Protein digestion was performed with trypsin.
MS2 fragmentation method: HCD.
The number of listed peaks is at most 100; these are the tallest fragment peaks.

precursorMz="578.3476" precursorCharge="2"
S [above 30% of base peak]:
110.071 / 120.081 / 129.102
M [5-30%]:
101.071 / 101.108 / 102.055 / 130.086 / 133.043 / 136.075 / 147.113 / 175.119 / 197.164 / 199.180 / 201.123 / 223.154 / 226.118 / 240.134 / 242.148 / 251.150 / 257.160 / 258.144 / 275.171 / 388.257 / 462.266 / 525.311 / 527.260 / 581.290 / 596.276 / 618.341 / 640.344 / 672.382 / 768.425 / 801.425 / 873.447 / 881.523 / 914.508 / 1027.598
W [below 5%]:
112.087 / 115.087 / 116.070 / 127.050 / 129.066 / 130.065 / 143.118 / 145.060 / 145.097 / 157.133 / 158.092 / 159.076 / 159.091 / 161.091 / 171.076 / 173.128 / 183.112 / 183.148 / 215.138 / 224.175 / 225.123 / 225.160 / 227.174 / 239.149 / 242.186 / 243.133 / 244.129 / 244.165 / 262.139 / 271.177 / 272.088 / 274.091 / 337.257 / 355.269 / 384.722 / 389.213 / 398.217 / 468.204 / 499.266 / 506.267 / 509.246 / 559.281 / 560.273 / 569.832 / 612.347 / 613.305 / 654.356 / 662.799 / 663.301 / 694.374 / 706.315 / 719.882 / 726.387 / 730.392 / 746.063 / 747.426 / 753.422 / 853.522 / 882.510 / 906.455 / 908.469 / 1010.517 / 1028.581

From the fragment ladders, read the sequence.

The neutral mass of the precursor (m/z 578.3476, 2+) is 1154.681 Da.

y-ion ladder, read starting at the C-terminus, from H2O plus a proton (19.018):
y1 147.113: +128.095 = K
y2 275.171: +128.058 = Q
y3 388.257: +113.086 = L/I
y4 525.311: +137.054 = H
y5 672.382: +147.071 = F
y6 801.425: +129.043 = E
y7 914.508: +113.083 = L/I
y8 1027.598: +113.090 = L/I
Mass difference, last y ion to MH+: 128.09 = K

Series: b; read from: N-terminus; start: a proton (1.007):
b2 242.186: +241.179 = a gap that fits K + L/I (order open)
b3 355.269: +113.083 = L/I
b 881.523: +526.254 = a gap, left open
MH+ minus water minus the last b ion: 256.15 = a gap that fits K + Q (order open)

The spectrum matches KLLEFHIQK, whose calculated mass is 1154.681 Da. The steps do not tell L from I, so the letters chosen there are not shown by the ladders.

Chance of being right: 0.99
Identified fragments: 147.113 = y1 | 275.171 = y2 | 388.257 = y3 | 525.311 = y4 | 672.382 = y5 | 801.425 = y6 | 914.508 = y7 | 1027.598 = y8 | 242.186 = b2 | 355.269 = b3 | 384.722 = b6²⁺ | 881.523 = b7 | 129.102 = y1-H2O | 130.086 = y1-NH3 | 257.160 = y2-H2O | 258.144 = y2-NH3 | 224.175 = b2-H2O | 225.160 = b2-NH3 | 337.257 = b3-H2O | 101.108 = a1 | 853.522 = a7 | 569.832 = p-NH3²⁺ | 398.217 = FHI internal | 527.260 = LEFH internal | 101.071 = imm Q | 102.055 = imm E | 110.071 = imm H | 120.081 = imm F
Likely also present: DGC(cam)YHLETSTHHFLSHVDR (4+, m/z 578.51): 175.119 = y1 | 389.213 = y3 | 613.305 = y5 | 726.387 = y6 | 1010.517 = y8